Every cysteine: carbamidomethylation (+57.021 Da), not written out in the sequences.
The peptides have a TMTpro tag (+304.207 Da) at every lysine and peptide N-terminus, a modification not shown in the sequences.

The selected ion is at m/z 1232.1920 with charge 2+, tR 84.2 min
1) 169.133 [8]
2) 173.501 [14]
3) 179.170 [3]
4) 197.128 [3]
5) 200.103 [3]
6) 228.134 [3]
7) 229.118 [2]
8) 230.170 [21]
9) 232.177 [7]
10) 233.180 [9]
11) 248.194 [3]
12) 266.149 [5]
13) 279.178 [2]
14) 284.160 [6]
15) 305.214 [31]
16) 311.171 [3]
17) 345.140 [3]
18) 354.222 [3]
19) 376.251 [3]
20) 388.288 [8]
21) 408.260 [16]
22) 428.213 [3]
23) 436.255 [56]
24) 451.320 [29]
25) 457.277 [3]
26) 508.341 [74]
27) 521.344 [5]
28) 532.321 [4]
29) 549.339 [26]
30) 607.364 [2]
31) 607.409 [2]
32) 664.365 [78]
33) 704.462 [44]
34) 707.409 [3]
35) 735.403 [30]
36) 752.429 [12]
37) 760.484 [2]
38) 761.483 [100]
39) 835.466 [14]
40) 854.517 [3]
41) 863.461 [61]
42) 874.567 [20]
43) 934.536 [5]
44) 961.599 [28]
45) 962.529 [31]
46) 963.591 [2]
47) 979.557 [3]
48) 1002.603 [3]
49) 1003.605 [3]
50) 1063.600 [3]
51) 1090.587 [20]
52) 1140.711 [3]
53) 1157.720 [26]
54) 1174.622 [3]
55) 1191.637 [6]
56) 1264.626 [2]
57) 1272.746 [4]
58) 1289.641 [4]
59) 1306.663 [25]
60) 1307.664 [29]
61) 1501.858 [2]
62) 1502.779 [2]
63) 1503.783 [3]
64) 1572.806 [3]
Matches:
  MLDAQVQTDPVSIGPVGK, very high
Modifications: only the fixed ones
Precursor mass error: -0.2 ppm
Backbone bonds with an ion: 16 of 17
Protein match: Breast carcinoma-amplified sequence 1 homolog (Bcas1, Q3ZB98)
Residues: 570-587
Protein's organism: Rattus norvegicus
Residues whose order the peaks leave open: P10-V11
Peak identities: 451.32 = y1, 508.34 = y2, 607.41 = y3, 704.46 = y4, 761.48 = y5, 874.57 = y6, 961.60 = y7, 1157.72 = y9, 1272.75 = y10, 1501.86 = y12, 436.26 = b1, 549.34 = b2, 664.37 = b3, 735.40 = b4, 863.46 = b5, 962.53 = b6, 1090.59 = b7, 1191.64 = b8, 1306.66 = b9, 1502.78 = b11, 1289.64 = b9-NH3, 408.26 = a1, 521.34 = a2, 707.41 = a4, 835.47 = a5, 934.54 = a6, 169.13 = internal-PV-CO, 197.13 = internal-PV, 200.10 = internal-AQ, 228.13 = internal-QV, 229.12 = internal-LD, 266.15 = internal-PVS-H2O, 284.16 = internal-PVS, 311.17 = internal-GPVG, 345.14 = internal-QTD, 428.21 = internal-LDAQ, 305.21 = cleaved tag, 1307.66 = b9 13C, 1503.78 = b11 13C

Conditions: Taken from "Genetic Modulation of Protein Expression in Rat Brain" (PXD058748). Organism of origin: Rattus norvegicus. The proteins underwent trypsin digestion. Fragmentation by HCD; spectra measured on Orbitrap Fusion.